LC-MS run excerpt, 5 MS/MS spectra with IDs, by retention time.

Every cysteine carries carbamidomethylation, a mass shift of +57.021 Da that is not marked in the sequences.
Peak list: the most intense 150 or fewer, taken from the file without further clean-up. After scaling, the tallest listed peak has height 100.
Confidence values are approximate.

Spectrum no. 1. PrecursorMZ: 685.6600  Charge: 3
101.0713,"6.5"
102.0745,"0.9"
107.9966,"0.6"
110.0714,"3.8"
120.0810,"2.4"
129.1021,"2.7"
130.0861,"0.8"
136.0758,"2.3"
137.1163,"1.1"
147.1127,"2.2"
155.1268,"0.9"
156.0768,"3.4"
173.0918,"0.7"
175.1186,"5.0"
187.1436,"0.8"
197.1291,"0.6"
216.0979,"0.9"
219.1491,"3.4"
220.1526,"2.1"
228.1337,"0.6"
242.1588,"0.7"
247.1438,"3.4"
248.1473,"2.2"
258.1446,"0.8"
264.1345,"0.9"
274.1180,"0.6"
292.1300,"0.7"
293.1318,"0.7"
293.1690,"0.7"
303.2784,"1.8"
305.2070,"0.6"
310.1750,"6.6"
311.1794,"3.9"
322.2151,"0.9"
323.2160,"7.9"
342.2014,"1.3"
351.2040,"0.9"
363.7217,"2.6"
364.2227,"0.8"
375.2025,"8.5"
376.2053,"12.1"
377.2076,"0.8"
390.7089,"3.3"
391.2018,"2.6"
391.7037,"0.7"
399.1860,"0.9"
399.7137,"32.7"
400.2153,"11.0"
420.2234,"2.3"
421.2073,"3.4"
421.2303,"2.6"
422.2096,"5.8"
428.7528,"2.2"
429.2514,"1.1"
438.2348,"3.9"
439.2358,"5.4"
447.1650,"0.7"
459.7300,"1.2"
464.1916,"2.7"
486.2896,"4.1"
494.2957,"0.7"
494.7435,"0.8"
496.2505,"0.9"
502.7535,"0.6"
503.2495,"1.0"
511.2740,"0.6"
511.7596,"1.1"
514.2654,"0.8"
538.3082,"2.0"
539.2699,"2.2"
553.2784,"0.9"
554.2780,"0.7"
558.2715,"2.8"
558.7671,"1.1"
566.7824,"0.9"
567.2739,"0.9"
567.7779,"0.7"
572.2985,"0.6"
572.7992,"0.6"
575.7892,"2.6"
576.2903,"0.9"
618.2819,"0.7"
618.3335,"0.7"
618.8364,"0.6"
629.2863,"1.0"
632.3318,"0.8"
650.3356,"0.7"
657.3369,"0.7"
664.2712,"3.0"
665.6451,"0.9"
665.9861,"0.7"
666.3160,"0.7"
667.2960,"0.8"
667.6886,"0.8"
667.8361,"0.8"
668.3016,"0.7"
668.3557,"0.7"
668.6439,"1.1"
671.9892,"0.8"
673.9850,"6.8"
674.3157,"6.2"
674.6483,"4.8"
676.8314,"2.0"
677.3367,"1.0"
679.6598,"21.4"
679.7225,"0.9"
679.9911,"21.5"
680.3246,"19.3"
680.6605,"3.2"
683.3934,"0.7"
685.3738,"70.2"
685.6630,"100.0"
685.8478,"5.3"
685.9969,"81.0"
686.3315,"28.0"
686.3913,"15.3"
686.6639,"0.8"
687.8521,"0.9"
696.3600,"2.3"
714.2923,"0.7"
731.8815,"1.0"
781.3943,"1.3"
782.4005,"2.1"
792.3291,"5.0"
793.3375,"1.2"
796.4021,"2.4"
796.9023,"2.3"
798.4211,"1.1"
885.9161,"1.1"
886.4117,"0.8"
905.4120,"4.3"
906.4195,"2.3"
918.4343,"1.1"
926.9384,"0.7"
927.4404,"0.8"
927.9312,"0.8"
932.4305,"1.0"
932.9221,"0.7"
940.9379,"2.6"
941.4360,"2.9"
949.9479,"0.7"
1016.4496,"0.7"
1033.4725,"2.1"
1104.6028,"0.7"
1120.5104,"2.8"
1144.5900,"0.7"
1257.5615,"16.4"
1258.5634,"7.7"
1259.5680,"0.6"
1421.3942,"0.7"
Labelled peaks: 175.1186 -> y1+, 464.1916 -> y3+, 664.2712 -> y5+, 792.3291 -> y6+, 905.4120 -> y7+, 1033.4725 -> y8+, 1120.5104 -> y9+, 1257.5615 -> y10+, 629.2863 -> y10++, 885.9161 -> y14++, 683.3934 -> b5+, 342.2014 -> b5++, 798.4211 -> b6+, 399.7137 -> b6++, 511.7596 -> b8++, 575.7892 -> b9++, 632.3318 -> b10++, 696.3600 -> b11++, 731.8815 -> b12++, 796.4021 -> b13++, 940.9379 -> b15++, 447.1650 -> y3-NH3+, 1016.4496 -> y8-NH3+, 781.3943 -> b6-NH3+, 390.7089 -> b6-H2O++, 391.2018 -> b6-NH3++, 459.7300 -> b7-NH3++, 502.7535 -> b8-H2O++, 503.2495 -> b8-NH3++, 566.7824 -> b9-H2O++, 567.2739 -> b9-NH3++, 687.8521 -> b11-NH3++, 932.4305 -> b15-NH3++, 101.0713 -> a1+, 679.6598 -> prec-H2O+++, 685.6630 -> prec+++, 216.0979 -> SQ internal, 514.2654 -> LRED internal, 110.0714 -> immonium H, 102.0745 -> a1+ isotope, 391.7037 -> b6-NH3++ isotope, 400.2153 -> b6++ isotope, 567.7779 -> b9-NH3++ isotope, 576.2903 -> b9++ isotope, 679.9911 -> prec-H2O+++ isotope, 680.3246 -> prec-H2O+++ 2nd isotope, 680.6605 -> prec-H2O+++ 3rd isotope, 685.9969 -> prec+++ isotope, 686.3315 -> prec+++ 2nd isotope, 686.6639 -> prec+++ 3rd isotope, 793.3375 -> y6+ isotope, 796.9023 -> b13++ isotope, 886.4117 -> y14++ isotope, 906.4195 -> y7+ isotope, 941.4360 -> b15++ isotope, 1258.5634 -> y10+ isotope, 1259.5680 -> y10+ 2nd isotope
Best candidate: QRLREDHSQLQAECER [0.90]
Matched intensity: 62%
Precursor neutral mass: 2053.958 Da
Order not fixed by the main ion series: Q1-R2, L3-E5, C14-E15

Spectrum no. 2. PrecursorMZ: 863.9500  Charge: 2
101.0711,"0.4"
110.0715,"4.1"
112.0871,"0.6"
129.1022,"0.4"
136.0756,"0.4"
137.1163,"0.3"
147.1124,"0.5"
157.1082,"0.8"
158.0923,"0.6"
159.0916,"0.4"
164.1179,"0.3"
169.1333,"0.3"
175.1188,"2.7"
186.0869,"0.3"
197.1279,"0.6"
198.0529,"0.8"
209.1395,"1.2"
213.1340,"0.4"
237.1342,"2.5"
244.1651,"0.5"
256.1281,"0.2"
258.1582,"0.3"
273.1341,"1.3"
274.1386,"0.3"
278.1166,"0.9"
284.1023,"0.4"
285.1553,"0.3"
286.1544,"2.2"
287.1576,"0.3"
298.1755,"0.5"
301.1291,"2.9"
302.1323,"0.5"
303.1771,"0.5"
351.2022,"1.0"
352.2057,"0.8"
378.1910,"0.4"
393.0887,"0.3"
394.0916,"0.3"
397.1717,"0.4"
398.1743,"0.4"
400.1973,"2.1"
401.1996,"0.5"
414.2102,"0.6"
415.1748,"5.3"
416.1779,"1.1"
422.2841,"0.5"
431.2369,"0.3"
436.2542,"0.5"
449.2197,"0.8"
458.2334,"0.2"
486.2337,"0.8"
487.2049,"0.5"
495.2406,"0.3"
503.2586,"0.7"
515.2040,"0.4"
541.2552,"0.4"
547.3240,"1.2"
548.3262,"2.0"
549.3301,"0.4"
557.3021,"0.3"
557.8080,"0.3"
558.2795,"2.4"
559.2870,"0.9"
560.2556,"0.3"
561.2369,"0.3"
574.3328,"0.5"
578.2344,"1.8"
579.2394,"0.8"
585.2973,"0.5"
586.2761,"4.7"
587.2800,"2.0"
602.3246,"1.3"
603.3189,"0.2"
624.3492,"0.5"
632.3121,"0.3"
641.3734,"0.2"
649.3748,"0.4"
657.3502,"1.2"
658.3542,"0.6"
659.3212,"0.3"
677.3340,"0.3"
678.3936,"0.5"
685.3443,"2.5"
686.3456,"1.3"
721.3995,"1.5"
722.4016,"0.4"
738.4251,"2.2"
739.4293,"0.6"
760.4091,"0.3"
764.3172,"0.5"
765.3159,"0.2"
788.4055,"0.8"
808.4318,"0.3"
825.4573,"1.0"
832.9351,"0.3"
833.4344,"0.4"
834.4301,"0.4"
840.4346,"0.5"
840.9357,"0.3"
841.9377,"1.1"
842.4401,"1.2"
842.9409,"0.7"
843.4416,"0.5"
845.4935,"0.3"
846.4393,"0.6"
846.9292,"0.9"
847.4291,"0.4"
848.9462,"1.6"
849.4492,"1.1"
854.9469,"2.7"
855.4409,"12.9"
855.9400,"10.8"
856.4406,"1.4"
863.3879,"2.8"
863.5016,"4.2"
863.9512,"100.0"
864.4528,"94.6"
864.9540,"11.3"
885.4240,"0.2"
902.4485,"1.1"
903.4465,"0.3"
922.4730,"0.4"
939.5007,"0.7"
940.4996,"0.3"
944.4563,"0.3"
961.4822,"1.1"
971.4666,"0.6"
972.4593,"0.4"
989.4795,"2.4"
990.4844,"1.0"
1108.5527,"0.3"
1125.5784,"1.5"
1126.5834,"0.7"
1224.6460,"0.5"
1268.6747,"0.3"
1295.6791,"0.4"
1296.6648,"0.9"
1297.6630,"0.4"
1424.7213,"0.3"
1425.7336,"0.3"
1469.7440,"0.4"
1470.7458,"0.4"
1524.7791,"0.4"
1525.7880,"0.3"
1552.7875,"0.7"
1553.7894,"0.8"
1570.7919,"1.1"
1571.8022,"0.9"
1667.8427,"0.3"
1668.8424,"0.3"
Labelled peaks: 175.1188 -> y1+, 303.1771 -> y3+, 431.2369 -> y4+, 641.3734 -> y6+, 738.4251 -> y7+, 825.4573 -> y8+, 939.5007 -> y9+, 1125.5784 -> y10+, 1224.6460 -> y11+, 1295.6791 -> y12+, 1469.7440 -> y14+, 1570.7919 -> y15+, 258.1582 -> b2+, 503.2586 -> b5+, 602.3246 -> b6+, 788.4055 -> b7+, 902.4485 -> b8+, 989.4795 -> b9+, 495.2406 -> b9++, 1296.6648 -> b12+, 1424.7213 -> b13+, 1552.7875 -> b15+, 157.1082 -> y1-H2O+, 158.0923 -> y1-NH3+, 286.1544 -> y3-NH3+, 624.3492 -> y6-NH3+, 721.3995 -> y7-NH3+, 808.4318 -> y8-NH3+, 922.4730 -> y9-NH3+, 1108.5527 -> y10-NH3+, 414.2102 -> b4-H2O+, 486.2337 -> b5-NH3+, 585.2973 -> b6-NH3+, 885.4240 -> b8-NH3+, 971.4666 -> b9-H2O+, 574.3328 -> a6+, 760.4091 -> a7+, 961.4822 -> a9+, 1268.6747 -> a12+, 854.9469 -> prec-H2O++, 855.4409 -> prec-NH3++, 863.9512 -> prec++, 186.0869 -> QG internal, 273.1341 -> WN-CO internal, 301.1291 -> WN internal, 400.1973 -> VWN internal, 436.2542 -> PPLQ internal, 101.0711 -> immonium Q, 112.0871 -> immonium R-NH3, 159.0916 -> immonium W, 274.1386 -> WN-CO internal isotope, 287.1576 -> y3-NH3+ isotope, 302.1323 -> WN internal isotope, 401.1996 -> VWN internal isotope, 722.4016 -> y7-NH3+ isotope, 739.4293 -> y7+ isotope, 855.9400 -> prec-NH3++ isotope, 856.4406 -> prec-NH3++ 2nd isotope, 864.4528 -> prec++ isotope, 864.9540 -> prec++ 2nd isotope, 903.4465 -> b8+ isotope, 940.4996 -> y9+ isotope, 990.4844 -> b9+ isotope, 1126.5834 -> y10+ isotope, 1297.6630 -> b12+ isotope, 1425.7336 -> b13+ isotope, 1470.7458 -> y14+ isotope, 1553.7894 -> b15+ isotope, 1571.8022 -> y15+ isotope
Best candidate: RTSSAVWNSPPLQGAR [0.99]
Matched intensity: 80%
Precursor neutral mass: 1725.885 Da
Order not fixed by the main ion series: P11-L12, G14-A15

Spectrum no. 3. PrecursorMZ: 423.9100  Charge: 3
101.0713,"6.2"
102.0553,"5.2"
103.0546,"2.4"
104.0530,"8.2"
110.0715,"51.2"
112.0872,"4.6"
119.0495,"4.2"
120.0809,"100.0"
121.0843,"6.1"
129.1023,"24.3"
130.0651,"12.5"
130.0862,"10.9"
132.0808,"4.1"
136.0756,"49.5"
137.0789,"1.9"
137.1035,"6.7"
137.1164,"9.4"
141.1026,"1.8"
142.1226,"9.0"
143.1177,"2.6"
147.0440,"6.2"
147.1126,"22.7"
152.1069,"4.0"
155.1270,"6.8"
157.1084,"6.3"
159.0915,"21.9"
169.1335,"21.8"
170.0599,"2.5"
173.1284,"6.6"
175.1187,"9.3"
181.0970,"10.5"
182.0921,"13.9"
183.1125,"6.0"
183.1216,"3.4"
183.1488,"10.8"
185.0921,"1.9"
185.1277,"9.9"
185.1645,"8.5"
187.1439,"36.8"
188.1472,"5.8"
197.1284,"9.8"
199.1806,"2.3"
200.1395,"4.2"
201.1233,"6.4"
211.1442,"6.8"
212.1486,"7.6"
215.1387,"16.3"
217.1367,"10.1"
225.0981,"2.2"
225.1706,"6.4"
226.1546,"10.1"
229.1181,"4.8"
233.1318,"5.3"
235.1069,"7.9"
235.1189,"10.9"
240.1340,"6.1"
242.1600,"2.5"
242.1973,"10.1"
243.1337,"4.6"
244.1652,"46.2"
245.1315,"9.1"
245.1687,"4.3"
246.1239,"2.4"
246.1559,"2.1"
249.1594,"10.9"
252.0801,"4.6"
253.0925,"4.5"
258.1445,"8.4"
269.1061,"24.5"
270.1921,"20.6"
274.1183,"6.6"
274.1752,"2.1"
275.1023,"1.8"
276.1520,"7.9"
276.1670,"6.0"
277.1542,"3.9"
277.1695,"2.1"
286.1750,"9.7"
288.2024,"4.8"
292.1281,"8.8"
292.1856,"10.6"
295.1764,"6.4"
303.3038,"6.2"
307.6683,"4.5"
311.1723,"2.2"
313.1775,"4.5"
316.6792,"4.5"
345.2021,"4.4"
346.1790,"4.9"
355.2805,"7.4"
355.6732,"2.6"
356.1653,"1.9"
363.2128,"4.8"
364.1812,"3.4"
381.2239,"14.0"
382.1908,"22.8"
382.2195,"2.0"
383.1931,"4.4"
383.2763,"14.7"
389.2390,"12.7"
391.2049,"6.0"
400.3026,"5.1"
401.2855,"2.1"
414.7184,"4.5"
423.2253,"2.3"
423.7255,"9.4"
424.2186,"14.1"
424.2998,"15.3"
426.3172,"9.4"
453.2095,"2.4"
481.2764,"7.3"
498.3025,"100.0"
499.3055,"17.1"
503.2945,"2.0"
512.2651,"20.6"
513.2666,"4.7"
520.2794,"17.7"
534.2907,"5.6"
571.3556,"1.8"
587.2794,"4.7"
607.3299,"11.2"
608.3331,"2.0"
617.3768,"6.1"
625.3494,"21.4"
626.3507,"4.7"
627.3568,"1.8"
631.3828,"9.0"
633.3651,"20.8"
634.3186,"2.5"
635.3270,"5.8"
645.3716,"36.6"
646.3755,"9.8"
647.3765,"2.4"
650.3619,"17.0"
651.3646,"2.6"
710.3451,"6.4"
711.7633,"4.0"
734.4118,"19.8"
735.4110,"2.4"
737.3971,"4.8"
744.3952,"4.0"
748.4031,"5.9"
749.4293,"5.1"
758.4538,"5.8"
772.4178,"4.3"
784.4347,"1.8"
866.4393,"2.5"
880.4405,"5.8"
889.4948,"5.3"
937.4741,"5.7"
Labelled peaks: 147.1126 -> y1+, 244.1652 -> y2+, 381.2239 -> y3+, 512.2651 -> y4+, 625.3494 -> y5+, 313.1775 -> y5++, 772.4178 -> y6+, 270.1921 -> b2+, 383.2763 -> b3+, 498.3025 -> b4+, 645.3716 -> b5+, 758.4538 -> b6+, 889.4948 -> b7+, 129.1023 -> y1-H2O+, 130.0862 -> y1-NH3+, 226.1546 -> y2-H2O+, 363.2128 -> y3-H2O+, 481.2764 -> b4-NH3+, 242.1973 -> a2+, 355.2805 -> a3+, 617.3768 -> a5+, 382.1908 -> LMH internal, 104.0530 -> immonium M, 110.0715 -> immonium H, 112.0872 -> immonium R-NH3, 120.0809 -> immonium F, 121.0843 -> immonium F isotope, 245.1687 -> y2+ isotope, 383.1931 -> LMH internal isotope, 499.3055 -> b4+ isotope, 513.2666 -> y4+ isotope, 626.3507 -> y5+ isotope, 627.3568 -> y5+ 2nd isotope, 646.3755 -> b5+ isotope, 647.3765 -> b5+ 2nd isotope
Best candidate: RILN(+0.98)FLMHPK [0.99]
Matched intensity: 43%
Precursor neutral mass: 1268.708 Da
Order not fixed by the main ion series: R1-I2

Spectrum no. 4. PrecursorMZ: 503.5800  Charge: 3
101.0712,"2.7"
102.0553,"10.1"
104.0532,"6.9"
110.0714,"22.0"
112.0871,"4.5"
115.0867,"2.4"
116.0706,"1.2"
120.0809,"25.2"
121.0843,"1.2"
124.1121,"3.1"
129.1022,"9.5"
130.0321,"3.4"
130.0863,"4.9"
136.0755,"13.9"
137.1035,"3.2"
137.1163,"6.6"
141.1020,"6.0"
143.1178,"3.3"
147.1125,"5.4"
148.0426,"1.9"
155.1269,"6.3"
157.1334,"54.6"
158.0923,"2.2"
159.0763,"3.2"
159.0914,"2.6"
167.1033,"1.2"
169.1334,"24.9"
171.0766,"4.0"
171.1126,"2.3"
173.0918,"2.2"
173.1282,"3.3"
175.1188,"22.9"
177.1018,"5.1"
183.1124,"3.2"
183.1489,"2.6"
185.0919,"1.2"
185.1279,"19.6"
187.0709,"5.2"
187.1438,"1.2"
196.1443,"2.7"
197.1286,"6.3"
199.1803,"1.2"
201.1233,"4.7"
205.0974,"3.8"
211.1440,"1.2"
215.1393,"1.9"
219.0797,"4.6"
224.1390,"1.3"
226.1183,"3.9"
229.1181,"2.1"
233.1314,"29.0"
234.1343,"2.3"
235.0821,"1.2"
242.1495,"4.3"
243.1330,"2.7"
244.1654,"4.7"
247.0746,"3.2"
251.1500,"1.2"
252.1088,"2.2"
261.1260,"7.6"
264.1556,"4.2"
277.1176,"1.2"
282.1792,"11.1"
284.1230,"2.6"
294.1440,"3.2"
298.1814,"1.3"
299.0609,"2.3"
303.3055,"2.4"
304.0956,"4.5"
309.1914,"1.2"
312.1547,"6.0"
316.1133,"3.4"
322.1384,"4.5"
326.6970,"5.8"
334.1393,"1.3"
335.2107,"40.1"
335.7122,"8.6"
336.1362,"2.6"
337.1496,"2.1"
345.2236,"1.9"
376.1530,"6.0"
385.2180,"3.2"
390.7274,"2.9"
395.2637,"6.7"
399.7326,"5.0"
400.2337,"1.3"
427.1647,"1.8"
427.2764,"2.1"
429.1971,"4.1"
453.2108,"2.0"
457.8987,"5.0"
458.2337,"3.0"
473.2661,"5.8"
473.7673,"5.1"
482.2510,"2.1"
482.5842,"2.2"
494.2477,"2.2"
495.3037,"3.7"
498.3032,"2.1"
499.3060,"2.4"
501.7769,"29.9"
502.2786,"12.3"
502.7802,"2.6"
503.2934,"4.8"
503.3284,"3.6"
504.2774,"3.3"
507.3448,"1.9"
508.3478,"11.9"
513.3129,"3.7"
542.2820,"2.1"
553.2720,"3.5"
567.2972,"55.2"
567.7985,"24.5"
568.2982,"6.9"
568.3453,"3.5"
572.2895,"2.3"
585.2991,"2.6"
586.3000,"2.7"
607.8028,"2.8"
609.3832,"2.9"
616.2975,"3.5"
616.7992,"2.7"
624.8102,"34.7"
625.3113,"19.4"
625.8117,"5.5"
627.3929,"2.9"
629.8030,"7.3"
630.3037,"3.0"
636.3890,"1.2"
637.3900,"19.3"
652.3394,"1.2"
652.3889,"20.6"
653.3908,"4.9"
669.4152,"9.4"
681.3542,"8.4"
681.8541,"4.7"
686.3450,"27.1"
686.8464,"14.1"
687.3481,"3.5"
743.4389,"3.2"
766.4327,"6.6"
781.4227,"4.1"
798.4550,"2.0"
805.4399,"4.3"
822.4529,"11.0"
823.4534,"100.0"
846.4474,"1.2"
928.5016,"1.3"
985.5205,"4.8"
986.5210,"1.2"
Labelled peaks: 175.1188 -> y1+, 669.4152 -> y5+, 335.2107 -> y5++, 798.4550 -> y6+, 399.7326 -> y6++, 473.2661 -> y7++, 501.7769 -> y8++, 567.2972 -> y9++, 624.8102 -> y10++, 681.3542 -> y11++, 261.1260 -> b2+, 376.1530 -> b3+, 158.0923 -> y1-NH3+, 427.2764 -> y3-NH3+, 652.3889 -> y5-NH3+, 326.6970 -> y5-NH3++, 781.4227 -> y6-NH3+, 390.7274 -> y6-H2O++, 928.5016 -> y7-NH3+, 985.5205 -> y8-NH3+, 616.2975 -> y10-NH3++, 197.1286 -> b2-CH4SO+, 312.1547 -> b3-CH4SO+, 233.1314 -> a2+, 482.2510 -> prec-CH4SO+++, 304.0956 -> DMG internal, 334.1393 -> GFE internal, 336.1362 -> MGF internal, 495.3037 -> PQIR internal, 101.0712 -> immonium Q, 102.0553 -> immonium E, 104.0532 -> immonium M, 112.0871 -> immonium R-NH3, 120.0809 -> immonium F, 121.0843 -> immonium F isotope, 234.1343 -> a2+ isotope, 335.7122 -> y5++ isotope, 400.2337 -> y6++ isotope, 473.7673 -> y7++ isotope, 482.5842 -> prec-CH4SO+++ isotope, 502.2786 -> y8++ isotope, 502.7802 -> y8++ 2nd isotope, 567.7985 -> y9++ isotope, 568.2982 -> y9++ 2nd isotope, 616.7992 -> y10-NH3++ isotope, 625.3113 -> y10++ isotope, 625.8117 -> y10++ 2nd isotope, 653.3908 -> y5-NH3+ isotope, 681.8541 -> y11++ isotope, 986.5210 -> y8-NH3+ isotope
Best candidate: M(+15.99)LDMGFEPQIRR [0.90]
Matched intensity: 44%
Precursor neutral mass: 1507.718 Da
Order not fixed by the main ion series: P8-R11

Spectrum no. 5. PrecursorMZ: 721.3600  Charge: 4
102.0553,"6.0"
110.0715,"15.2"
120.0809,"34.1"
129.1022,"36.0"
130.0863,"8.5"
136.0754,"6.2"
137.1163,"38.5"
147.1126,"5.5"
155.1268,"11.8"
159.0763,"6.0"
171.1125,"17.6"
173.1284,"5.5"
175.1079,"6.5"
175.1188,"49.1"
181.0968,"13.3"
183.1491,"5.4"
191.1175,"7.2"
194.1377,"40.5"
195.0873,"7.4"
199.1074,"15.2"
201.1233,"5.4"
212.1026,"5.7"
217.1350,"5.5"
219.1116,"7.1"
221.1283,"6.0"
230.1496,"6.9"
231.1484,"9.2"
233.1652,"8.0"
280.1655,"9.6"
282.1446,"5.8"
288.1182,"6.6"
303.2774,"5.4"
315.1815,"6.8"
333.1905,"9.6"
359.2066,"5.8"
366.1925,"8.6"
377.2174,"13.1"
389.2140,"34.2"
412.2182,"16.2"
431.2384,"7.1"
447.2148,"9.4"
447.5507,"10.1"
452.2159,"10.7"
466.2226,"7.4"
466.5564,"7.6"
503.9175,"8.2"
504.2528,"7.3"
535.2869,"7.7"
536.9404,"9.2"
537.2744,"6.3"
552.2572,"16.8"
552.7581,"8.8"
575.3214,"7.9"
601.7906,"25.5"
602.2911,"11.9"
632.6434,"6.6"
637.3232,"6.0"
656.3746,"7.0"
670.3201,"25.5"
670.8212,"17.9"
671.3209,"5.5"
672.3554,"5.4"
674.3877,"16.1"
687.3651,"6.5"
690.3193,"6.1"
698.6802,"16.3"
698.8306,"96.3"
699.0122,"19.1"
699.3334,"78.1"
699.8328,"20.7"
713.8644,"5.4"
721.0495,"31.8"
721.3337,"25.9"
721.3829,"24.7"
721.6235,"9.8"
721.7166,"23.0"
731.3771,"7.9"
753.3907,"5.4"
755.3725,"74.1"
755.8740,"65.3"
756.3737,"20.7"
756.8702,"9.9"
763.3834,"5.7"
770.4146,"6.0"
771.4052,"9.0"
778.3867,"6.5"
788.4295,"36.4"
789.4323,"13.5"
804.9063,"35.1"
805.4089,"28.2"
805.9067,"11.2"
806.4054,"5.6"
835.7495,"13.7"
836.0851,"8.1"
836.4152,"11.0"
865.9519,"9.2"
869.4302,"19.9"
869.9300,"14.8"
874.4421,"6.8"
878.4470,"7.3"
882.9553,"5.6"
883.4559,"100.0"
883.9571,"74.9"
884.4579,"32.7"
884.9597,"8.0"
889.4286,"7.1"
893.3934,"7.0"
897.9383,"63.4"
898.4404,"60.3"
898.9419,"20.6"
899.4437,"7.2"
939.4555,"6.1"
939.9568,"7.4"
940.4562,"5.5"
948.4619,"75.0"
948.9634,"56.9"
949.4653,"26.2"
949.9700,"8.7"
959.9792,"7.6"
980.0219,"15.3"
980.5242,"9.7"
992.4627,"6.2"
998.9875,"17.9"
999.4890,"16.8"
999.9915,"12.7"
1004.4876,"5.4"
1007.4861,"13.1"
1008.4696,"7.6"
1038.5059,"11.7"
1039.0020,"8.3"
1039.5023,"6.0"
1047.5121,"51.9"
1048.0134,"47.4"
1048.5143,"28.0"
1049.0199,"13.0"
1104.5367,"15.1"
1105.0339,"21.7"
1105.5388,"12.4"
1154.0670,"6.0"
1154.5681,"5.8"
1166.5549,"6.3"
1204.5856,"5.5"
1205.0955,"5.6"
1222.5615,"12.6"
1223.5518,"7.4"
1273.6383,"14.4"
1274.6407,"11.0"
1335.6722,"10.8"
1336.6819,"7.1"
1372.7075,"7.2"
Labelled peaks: 175.1188 -> y1+, 389.2140 -> y3+, 731.3771 -> y6+, 366.1925 -> y6++, 452.2159 -> y8++, 552.2572 -> y10++, 601.7906 -> y11++, 670.3201 -> y12++, 447.2148 -> y12+++, 698.8306 -> y13++, 466.2226 -> y13+++, 755.3725 -> y14++, 503.9175 -> y14+++, 804.9063 -> y15++, 536.9404 -> y15+++, 869.4302 -> y16++, 897.9383 -> y17++, 948.4619 -> y18++, 632.6434 -> y18+++, 998.9875 -> y19++, 1047.5121 -> y20++, 698.6802 -> y20+++, 1104.5367 -> y21++, 1204.5856 -> y23++, 835.7495 -> y24+++, 230.1496 -> b2+, 377.2174 -> b3+, 575.3214 -> b5+, 674.3877 -> b6+, 788.4295 -> b7+, 1273.6383 -> b12+, 637.3232 -> b12++, 1372.7075 -> b13+, 690.3193 -> y13-NH3++, 889.4286 -> y17-NH3++, 939.4555 -> y18-H2O++, 1038.5059 -> y20-H2O++, 359.2066 -> b3-H2O+, 656.3746 -> b6-H2O+, 770.4146 -> b7-H2O+, 771.4052 -> b7-NH3+, 535.2869 -> b10-H2O++, 159.0763 -> TG internal, 171.1125 -> IG internal, 173.1284 -> TV-CO internal, 181.0968 -> PT-H2O internal, 195.0873 -> GH internal, 199.1074 -> PT internal, 201.1233 -> TV internal, 212.1026 -> NP internal, 288.1182 -> TGE internal, 412.2182 -> PTVN internal, 102.0553 -> immonium E, 110.0715 -> immonium H, 120.0809 -> immonium F, 447.5507 -> y12+++ isotope, 466.5564 -> y13+++ isotope, 504.2528 -> y14+++ isotope, 537.2744 -> y15+++ isotope, 552.7581 -> y10++ isotope, 602.2911 -> y11++ isotope, 670.8212 -> y12++ isotope, 671.3209 -> y12++ 2nd isotope, 699.0122 -> y20+++ isotope, 699.3334 -> y13++ isotope, 699.8328 -> y13++ 2nd isotope, 755.8740 -> y14++ isotope, 756.3737 -> y14++ 2nd isotope, 756.8702 -> y14++ 3rd isotope, 789.4323 -> b7+ isotope, 805.4089 -> y15++ isotope, 805.9067 -> y15++ 2nd isotope, 806.4054 -> y15++ 3rd isotope, 836.0851 -> y24+++ isotope, 836.4152 -> y24+++ 2nd isotope, 869.9300 -> y16++ isotope, 898.4404 -> y17++ isotope, 898.9419 -> y17++ 2nd isotope, 899.4437 -> y17++ 3rd isotope, 939.9568 -> y18-H2O++ isotope, 940.4562 -> y18-H2O++ 2nd isotope, 948.9634 -> y18++ isotope, 949.4653 -> y18++ 2nd isotope, 949.9700 -> y18++ 3rd isotope, 999.4890 -> y19++ isotope, 999.9915 -> y19++ 2nd isotope, 1039.0020 -> y20-H2O++ isotope, 1039.5023 -> y20-H2O++ 2nd isotope, 1048.0134 -> y20++ isotope, 1048.5143 -> y20++ 2nd isotope, 1049.0199 -> y20++ 3rd isotope, 1105.0339 -> y21++ isotope, 1105.5388 -> y21++ 2nd isotope, 1205.0955 -> y23++ isotope, 1274.6407 -> b12+ isotope
Best candidate: KTFPTVNPTTGEVIGHVAEGDRADVDR with an M+1 precursor [0.90]
Matched intensity: 70%
Precursor neutral mass: 2881.411 Da (M+1 peak)
Order not fixed by the main ion series: K1-T2, A18-E19, G20-D21, R22-D24, V25-D26

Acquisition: Sample species: Homo sapiens. Recorded for this sample: strain: HEK293; material: cells; extract: total proteome; method: SILAC labelling; fraction: 08. Digestion of the proteins employed trypsin. Acquired with HCD fragmentation.